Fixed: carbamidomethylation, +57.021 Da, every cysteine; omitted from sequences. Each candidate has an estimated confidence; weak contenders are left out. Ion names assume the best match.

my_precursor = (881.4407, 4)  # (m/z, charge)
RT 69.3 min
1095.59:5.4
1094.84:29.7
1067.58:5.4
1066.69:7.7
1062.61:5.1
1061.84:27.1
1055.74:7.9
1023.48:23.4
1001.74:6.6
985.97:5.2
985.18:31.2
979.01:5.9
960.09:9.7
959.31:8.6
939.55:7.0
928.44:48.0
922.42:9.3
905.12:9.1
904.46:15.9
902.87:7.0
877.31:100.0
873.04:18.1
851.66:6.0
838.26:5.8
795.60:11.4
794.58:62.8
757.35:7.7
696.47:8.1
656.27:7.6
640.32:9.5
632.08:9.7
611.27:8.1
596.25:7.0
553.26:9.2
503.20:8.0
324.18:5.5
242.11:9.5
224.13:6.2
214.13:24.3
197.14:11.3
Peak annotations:
503.20,y5
640.32,y6
939.55,y8
632.08,y11 2+
794.58,y14 2+
757.35,y20 3+
838.26,y22 3+
904.46,y24 3+
928.44,y25 3+
985.18,y27 3+
1061.84,y29 3+
1094.84,y30 3+
242.11,b2
224.13,b2-H2O
324.18,b3-NH3
553.26,b5-H2O
611.27,b6-NH3
214.13,a2
696.47,b13 2+ or y12 2+
922.42,y8-NH3 or y25-H2O 3+
959.31,y17 2+ or b18-H2O 2+
1023.48,y18 2+ or y28 3+
877.31,precursor-H2O 4+
Potential peptides:
1. QIVDDGLAAQDQHSKLTDPVEAHDWLHGSLAR	99%
Modified residues: none; Elemental formula: C152H236N46O51; Precursor error: +1.4 ppm; Share of listed intensity explained: 78%; Backbone bonds with an ion: 12 of 31

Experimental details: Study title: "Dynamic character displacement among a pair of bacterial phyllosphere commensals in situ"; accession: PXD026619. Species listed for the study: Rhizobium sp. Leaf68 and Sphingomonas sp. Leaf257. Proteins were subjected to digestion with trypsin. The mass spectrometer used was Orbitrap Fusion, with HCD as the fragmentation method. Fragment m/z values are accurate only to about 0.5.